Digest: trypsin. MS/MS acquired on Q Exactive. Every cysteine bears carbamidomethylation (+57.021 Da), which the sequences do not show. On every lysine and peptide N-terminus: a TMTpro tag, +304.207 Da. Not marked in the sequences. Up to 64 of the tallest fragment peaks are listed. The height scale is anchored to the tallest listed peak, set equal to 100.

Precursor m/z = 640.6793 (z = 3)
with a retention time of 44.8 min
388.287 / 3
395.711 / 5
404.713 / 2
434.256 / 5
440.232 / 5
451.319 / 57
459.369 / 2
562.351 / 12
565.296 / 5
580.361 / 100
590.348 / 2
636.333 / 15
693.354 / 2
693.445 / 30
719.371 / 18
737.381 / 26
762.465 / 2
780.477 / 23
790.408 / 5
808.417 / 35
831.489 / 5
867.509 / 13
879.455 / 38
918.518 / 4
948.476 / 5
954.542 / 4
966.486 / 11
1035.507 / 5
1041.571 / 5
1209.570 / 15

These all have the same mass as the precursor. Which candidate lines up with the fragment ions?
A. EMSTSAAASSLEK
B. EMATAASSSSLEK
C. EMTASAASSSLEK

Result: B, EMATAASSSSLEK. Per candidate, the matched b and y ions number 7 for A, 14 for B and 10 for C.

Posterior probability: 0.99
Labelled peaks:
434.256,b1
451.319,y1
562.351,y2-H2O
565.296,b2
580.361,y2
636.333,b3
693.445,y3
719.371,b4-H2O
737.381,b4
762.465,y4-H2O
780.477,y4
790.408,b5-H2O
808.417,b5
867.509,y5
879.455,b6
948.476,b7-H2O
954.542,y6
966.486,b7
1035.507,b8-H2O
1041.571,y7
1209.570,b10-H2O